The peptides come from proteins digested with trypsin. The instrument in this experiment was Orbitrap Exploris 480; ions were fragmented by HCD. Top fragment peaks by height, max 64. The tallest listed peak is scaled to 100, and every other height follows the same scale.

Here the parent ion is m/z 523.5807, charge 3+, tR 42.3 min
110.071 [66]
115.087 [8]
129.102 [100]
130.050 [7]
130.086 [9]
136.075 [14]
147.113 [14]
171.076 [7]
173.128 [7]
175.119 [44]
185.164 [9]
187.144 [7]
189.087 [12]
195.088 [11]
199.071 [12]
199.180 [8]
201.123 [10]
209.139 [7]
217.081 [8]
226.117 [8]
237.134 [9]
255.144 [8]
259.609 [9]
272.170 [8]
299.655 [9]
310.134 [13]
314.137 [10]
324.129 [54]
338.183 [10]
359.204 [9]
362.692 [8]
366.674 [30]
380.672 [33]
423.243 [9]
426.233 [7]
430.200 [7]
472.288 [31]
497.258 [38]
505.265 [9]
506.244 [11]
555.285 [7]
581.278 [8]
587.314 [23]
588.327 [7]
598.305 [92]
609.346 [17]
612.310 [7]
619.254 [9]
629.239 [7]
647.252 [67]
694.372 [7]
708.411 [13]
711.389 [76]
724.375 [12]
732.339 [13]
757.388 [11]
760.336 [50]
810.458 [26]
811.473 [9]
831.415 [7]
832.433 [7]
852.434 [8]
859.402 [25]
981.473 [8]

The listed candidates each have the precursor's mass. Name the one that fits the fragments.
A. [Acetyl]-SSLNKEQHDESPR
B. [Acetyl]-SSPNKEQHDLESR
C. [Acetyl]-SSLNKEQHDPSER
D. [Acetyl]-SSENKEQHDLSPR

Selected: D, [Acetyl]-SSENKEQHDLSPR. Ion types: b and y; matched: 5 for A, 4 for B, 3 for C and 13 for D.

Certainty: 99%
Assigned peaks: 175.119 = y1, 272.170 = y2, 359.204 = y3, 472.288 = y4, 587.314 = y5, 724.375 = y6, 362.692 = y6²⁺, 852.434 = y7, 981.473 = y8, 555.285 = y9²⁺, 612.310 = y10²⁺, 130.050 = b1, 217.081 = b2, 255.144 = y2-NH3, 199.071 = b2-H2O, 189.087 = a2, 110.071 = H immonium